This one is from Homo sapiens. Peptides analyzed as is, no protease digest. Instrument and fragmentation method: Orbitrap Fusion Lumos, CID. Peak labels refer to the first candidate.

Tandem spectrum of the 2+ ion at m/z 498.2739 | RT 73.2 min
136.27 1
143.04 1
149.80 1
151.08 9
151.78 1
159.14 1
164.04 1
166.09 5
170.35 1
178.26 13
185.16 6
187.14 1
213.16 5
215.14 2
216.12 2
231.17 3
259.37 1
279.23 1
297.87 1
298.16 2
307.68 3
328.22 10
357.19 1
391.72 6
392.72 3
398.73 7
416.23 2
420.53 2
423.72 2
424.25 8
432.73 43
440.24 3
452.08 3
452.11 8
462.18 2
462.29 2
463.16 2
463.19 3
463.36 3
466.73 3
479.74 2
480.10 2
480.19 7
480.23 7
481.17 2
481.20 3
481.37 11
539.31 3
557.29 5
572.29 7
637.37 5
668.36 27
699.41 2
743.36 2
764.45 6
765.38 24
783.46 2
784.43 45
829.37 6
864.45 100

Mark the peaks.
m/z 231.17: y2 +VL
m/z 572.29: y5 +PDE
m/z 424.25: b4
m/z 765.38: b7 +PDE
m/z 864.45: b8 +V
m/z 213.16: y2-H2O

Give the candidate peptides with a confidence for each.
NPVLPDEVL - 98%